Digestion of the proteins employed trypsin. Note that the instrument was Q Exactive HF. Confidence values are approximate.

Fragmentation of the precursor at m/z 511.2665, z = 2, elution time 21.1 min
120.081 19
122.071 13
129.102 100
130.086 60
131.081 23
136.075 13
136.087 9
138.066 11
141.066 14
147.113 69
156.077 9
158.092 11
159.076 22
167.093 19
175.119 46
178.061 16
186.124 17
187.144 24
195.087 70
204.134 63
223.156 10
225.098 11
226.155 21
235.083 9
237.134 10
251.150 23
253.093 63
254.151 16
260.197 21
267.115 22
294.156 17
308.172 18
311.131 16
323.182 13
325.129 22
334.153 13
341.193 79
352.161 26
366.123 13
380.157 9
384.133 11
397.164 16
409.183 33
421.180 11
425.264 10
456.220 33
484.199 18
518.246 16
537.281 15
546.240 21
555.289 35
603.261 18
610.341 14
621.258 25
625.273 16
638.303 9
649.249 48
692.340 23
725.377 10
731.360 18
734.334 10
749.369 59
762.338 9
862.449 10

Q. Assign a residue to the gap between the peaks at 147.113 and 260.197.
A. The distance between the peaks is 113.084, which fits the residue mass of leucine or isoleucine (L/I), 113.084.

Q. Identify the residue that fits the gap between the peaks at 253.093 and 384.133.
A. Subtraction gives 131.040, which matches the residue mass of methionine (M) (131.040).

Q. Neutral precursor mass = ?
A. 1020.518 Da, the result of (m/z minus 1.00728) times 2.

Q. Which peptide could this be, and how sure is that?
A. {"HDMQHLLK": 0.99}

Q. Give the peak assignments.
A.
- 147.113: y1
- 260.197: y2
- 253.093: b2
- 384.133: b3
- 649.249: b5
- 325.129: b5^2
- 762.338: b6
- 129.102: y1-H2O
- 130.086: y1-NH3
- 235.083: b2-H2O
- 366.123: b3-H2O
- 225.098: a2
- 621.258: a5
- 397.164: int. MQH

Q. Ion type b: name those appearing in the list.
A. b2, b3, b5 and b6.

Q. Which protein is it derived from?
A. UPF0227 protein PMI0874 (PMI0874, B4EVE8, Proteus mirabilis), residues 41 to 48.

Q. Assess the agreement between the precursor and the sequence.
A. m/z (calc) = 511.2660; error = +0.9 ppm.

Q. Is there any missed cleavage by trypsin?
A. No.